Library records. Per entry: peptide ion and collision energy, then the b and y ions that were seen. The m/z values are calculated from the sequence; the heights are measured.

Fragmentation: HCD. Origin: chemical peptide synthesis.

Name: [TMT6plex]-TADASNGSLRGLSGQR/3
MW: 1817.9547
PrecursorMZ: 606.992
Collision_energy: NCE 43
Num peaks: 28
175.119 88 y1
303.178 3 y2
331.218 24 b1
360.199 9 y3
387.222 3 y7^2
402.255 15 b2
443.764 8 y8^2
447.231 30 y4
515.791 6 y10^2
517.282 100 b3
560.315 14 y5
572.813 6 y11^2
588.319 48 b4
601.820 6 b10^2
616.329 6 y12^2
617.337 74 y6
630.331 6 b11^2
651.847 82 y13^2
675.351 27 b5
709.361 6 y14^2
730.389 5 b13^2
744.879 18 y15^2
758.899 3 b14^2
789.394 8 b6
822.929 15 b15^2
846.415 7 b7
933.448 9 b8
1046.532 4 b9

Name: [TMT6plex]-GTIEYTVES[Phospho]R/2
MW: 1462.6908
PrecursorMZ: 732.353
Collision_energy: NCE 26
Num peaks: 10
175.119 74 y1
287.192 22 b1
342.117 16 y2
388.239 32 b2
501.323 37 b3
630.366 100 b4
793.429 44 b5
894.477 72 b6
993.545 48 b7
1122.588 27 b8

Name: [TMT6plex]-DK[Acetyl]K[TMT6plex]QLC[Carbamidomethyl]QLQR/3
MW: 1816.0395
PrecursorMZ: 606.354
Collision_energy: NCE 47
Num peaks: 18
175.119 100 y1
258.155 2 b2^2
303.178 11 y2
345.197 40 b1
416.262 9 y3
436.784 41 b3^2
500.813 44 b4^2
515.303 18 b2
544.320 6 y4
557.355 15 b5^2
637.371 10 b6^2
651.879 1 y8^2
701.400 5 b7^2
704.351 9 y5
736.932 4 y9^2
817.435 6 y6
945.493 6 y7
1000.619 2 b4

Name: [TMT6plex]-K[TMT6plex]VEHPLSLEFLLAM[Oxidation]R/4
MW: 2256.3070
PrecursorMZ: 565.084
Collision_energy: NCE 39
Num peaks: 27
175.119 8 y1
294.218 2 b1^2
318.204 5 b4^3
322.154 1 y2
343.752 3 b2^2
350.555 2 b5^3
388.250 3 b6^3
393.191 8 y3
408.273 43 b3^2
417.260 7 b7^3
476.803 100 b4^2
497.969 2 b9^3
506.276 11 y4
525.329 7 b5^2
581.871 10 b6^2
587.428 3 b1
619.360 6 y5
625.387 9 b7^2
681.929 3 b8^2
686.497 1 b2
746.450 11 b9^2
766.428 4 y6
815.539 9 b3
819.985 1 b10^2
895.471 2 y7
952.598 7 b4
1095.587 2 y9

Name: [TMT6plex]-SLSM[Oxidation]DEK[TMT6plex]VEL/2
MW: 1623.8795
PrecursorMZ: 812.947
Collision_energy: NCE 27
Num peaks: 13
317.202 17 b1
430.286 16 b2
517.318 9 b3
633.344 22 b7^2
664.354 5 b4
682.878 46 b8^2
717.471 11 y4
747.400 100 b9^2
779.381 37 b5
846.513 43 y5
908.423 6 b6
961.540 5 y6
1308.692 8 y9